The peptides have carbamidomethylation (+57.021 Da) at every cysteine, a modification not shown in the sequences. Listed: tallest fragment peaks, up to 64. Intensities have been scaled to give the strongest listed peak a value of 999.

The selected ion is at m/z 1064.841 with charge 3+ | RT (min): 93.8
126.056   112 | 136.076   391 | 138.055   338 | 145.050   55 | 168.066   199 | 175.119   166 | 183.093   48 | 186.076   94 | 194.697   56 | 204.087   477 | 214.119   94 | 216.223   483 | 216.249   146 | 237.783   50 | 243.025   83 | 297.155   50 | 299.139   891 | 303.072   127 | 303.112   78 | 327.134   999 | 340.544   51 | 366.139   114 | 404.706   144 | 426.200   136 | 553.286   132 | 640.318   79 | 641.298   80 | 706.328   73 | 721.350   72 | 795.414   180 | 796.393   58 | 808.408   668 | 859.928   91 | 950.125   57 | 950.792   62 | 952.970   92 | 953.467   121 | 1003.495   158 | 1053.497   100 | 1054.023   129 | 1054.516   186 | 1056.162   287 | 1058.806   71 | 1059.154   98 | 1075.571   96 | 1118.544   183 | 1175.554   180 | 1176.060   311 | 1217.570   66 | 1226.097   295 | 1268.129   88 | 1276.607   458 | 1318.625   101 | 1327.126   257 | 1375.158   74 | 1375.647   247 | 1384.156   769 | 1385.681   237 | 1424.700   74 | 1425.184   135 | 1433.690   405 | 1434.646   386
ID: YYVNTTTNETTWERPSSSPGIPASPGSHR - 99%
Mods: none | Matched intensity: 67% | Cleavages seen: 18 of 28 | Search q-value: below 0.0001 | Observed mass: 3191.501 Da | Order not fixed by the main ion series: P15-S18, P19-I21, P22-A23, P25-H28
Identified fragments: 136.08: immonium Y | 175.12: y1 | 214.12: internal VN | 299.14: a2 | 327.13: b2 | 404.71: y8^2+ | 426.20: b3 | 553.29: y5 | 640.32: y6 | 641.30: b5 | 795.41: y16^2+ | 808.41: y8 | 859.93: y17^2+ | 952.97: y18^2+ | 953.47: y18^2+ iso1 | 1003.50: y19^2+ | 1054.02: y20^2+ | 1054.52: y20^2+ iso1 | 1059.15: prec-NH3^3+ | 1075.57: y11 | 1118.54: y21^2+ | 1175.55: y22^2+ | 1176.06: y22^2+ iso1 | 1217.57: y23-NH3^2+ | 1226.10: y23^2+ | 1276.61: y24^2+ | 1327.13: y25^2+ | 1375.16: y26-H2O^2+ | 1375.65: y26-NH3^2+ | 1384.16: y26^2+ | 1424.70: y27-H2O^2+ | 1425.18: y27-NH3^2+ | 1433.69: y15

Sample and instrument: Sample from Homo sapiens. The digest was prepared with trypsin. Data were collected with HCD fragmentation on Q Exactive HF.